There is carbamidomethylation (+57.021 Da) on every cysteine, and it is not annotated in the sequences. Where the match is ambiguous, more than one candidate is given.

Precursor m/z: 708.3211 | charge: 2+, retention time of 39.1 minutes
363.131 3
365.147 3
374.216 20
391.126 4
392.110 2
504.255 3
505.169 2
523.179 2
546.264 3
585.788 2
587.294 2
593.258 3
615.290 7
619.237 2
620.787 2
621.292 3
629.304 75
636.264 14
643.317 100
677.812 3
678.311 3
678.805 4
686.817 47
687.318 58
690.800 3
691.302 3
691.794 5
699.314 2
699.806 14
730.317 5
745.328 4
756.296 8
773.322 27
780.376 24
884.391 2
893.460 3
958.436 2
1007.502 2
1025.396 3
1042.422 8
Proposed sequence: (carb)-DSYNLHPGDAQR 35%
Precursor neutral mass: 1414.628 Da
Identified fragments: 365.147 (int SYN); 374.216 (y3); 391.126 (b3-H2O); 504.255 (y9++); 505.169 (b4-H2O); 523.179 (b4); 546.264 (y5); 585.788 (y10++); 619.237 (b5-NH3); 620.787 (y11-NH3++); 629.304 (y11++); 636.264 (b5); 643.317 (y6); 699.314 (precursor-H2O++); 699.806 (precursor-NH3++); 745.328 (a6); 756.296 (b6-NH3); 773.322 (b6); 780.376 (y7); 893.460 (y8); 1007.502 (y9); 1025.396 (b9-NH3); 1042.422 (b9)

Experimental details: The protein sample was treated with trypsin for digestion. Spectra from LTQ Orbitrap, fragmentation method CID.